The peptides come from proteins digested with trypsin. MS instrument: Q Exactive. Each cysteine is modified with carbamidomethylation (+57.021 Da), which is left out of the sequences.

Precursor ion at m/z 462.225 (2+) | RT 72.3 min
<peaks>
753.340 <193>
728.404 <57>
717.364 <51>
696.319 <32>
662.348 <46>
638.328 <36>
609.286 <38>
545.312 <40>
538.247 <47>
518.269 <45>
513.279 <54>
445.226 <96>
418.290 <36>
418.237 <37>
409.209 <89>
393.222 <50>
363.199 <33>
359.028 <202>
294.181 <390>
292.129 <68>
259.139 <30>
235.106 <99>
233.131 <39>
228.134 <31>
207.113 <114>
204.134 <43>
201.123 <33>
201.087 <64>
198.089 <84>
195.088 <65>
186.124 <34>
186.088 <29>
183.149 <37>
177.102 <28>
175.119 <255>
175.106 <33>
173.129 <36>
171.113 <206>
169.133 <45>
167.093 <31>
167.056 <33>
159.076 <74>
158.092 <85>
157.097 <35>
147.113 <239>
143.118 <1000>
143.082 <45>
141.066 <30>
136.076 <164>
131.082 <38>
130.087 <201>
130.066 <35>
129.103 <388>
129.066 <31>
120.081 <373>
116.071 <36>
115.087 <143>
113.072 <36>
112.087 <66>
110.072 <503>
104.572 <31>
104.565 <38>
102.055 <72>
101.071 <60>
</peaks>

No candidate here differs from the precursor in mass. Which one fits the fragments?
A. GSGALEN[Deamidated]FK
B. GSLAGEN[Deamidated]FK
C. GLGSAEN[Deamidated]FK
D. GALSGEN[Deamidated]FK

Final answer: C, GLGSAEN[Deamidated]FK. The b and y ion matches total 4 for A, 4 for B, 9 for C and 5 for D.

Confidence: high, 99%
Fragment ions: 143.118 -> a2 | 294.181 -> y2 | 129.103 -> y1-H2O | 120.081 -> Imm-F | 147.113 -> y1 | 171.113 -> b2 | 130.087 -> y1-NH3 | 753.340 -> y7 | 409.209 -> y3 | 159.076 -> SA internal | 102.055 -> Imm-E | 201.087 -> AE internal | 538.247 -> y4 | 131.082 -> SA-CO internal | 609.286 -> y5 | 696.319 -> y6 | 228.134 -> b3 | 141.066 -> SA-H2O internal